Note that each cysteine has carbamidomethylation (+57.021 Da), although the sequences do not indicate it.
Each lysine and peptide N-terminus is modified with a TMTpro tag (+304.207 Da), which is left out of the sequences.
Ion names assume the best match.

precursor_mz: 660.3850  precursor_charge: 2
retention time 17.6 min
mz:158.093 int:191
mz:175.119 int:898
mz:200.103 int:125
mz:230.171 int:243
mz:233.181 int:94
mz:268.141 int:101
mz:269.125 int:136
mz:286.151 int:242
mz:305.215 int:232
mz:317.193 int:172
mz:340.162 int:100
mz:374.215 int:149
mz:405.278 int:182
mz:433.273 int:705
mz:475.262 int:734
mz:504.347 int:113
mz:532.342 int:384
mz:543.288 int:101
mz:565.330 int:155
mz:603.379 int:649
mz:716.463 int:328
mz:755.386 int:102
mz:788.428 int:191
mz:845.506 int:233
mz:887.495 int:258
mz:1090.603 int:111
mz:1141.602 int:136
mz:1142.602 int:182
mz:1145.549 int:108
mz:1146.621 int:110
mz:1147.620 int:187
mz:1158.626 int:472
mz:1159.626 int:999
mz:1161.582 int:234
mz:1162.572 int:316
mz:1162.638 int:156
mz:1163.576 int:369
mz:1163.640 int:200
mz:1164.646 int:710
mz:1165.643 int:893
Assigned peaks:
- 175.119: y1 +R
- 475.262: y4 +ATQ
- 788.428: y7 +ALE
- 887.495: y8 +V
- 433.273: b1 +Q
- 532.342: b2 +V
- 603.379: b3 +A
- 716.463: b4 +L
- 845.506: b5 +E
- 158.093: y1-NH3
- 286.151: y2-NH3
- 405.278: a1
- 504.347: a2
- 305.215: intact tag
Top candidate: QVALEATQR - very high, 99%
Modified residues: only the fixed ones
Elemental formula: C50[13C]7H99N15[15N]2O18
Monoisotopic mass: 1318.7530 Da
Error: +1.9 ppm
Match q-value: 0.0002

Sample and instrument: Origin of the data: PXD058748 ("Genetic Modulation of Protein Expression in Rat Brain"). Source species: Rattus norvegicus. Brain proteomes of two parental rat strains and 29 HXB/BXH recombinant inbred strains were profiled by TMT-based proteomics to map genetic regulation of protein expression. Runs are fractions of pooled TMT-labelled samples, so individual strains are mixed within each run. The sample: material: whole brain. The proteins underwent trypsin digestion. Fragment spectra were generated by HCD and measured on Orbitrap Fusion.